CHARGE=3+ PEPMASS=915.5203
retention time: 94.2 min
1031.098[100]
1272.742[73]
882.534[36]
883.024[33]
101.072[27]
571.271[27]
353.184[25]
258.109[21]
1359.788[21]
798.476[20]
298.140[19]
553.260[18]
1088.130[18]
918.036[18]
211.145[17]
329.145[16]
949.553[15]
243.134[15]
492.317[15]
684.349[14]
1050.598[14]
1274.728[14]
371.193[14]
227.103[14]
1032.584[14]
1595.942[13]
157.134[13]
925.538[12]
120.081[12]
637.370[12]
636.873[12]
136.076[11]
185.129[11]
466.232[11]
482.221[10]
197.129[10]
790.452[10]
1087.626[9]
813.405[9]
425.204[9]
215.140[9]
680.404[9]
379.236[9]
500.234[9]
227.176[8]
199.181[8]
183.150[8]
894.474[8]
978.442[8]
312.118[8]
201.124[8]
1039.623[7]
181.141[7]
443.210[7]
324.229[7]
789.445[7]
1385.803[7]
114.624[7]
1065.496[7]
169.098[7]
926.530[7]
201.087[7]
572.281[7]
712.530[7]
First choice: ELQEALPEAPAPLLPHITATSLLGTR[+6.0201]
Match confidence: 90%
Competing matches: none
Calculated mass: 2743.5216 Da
Precursor mass error: +6.4 ppm
Explained intensity: 73%
Backbone bonds with an ion: 12 of 25
Protein: Bcl-2-like protein 13 (BCL2L13, Q9BXK5)
Position in protein: 333-358
Organism: Homo sapiens
Neutral mass: 2743.539 Da
Marked peaks:
- 181.141: y1
- 925.538: y9
- 1272.742: y12
- 636.873: y12++
- 1385.803: y13
- 1595.942: y15
- 798.476: y15++
- 882.534: y17++
- 918.036: y18++
- 1031.098: y20++
- 1087.626: y21++
- 243.134: b2
- 371.193: b3
- 500.234: b4
- 571.271: b5
- 684.349: b6
- 353.184: b3-H2O
- 482.221: b4-H2O
- 553.260: b5-H2O
- 215.140: a2
- 157.134: internal AL-CO
- 169.098: internal AP
- 183.150: internal LP-CO
- 185.129: internal AL
- 199.181: internal LL-CO
- 201.087: internal EA
- 201.124: internal SL
- 211.145: internal LP
- 227.103: internal PE
- 227.176: internal LL
- 258.109: internal QE
- 298.140: internal PEA
- 324.229: internal PLL
- 329.145: internal QEA
- 379.236: internal PAPL
- 466.232: internal PEAPA
- 492.317: internal PAPLL
- 101.072: Q immonium
- 637.370: y12++ isotope
- 1088.130: y21++ isotope

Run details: The analysed material came from Homo sapiens. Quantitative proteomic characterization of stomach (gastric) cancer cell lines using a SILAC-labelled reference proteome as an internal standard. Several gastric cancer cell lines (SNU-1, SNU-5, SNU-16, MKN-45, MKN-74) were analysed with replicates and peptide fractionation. Recorded for this sample: strain: SNU-16; material: cells; health: stomach cancer; fraction: fraction 6. Proteolysis was carried out with trypsin. Instrument and fragmentation method: Q Exactive, HCD.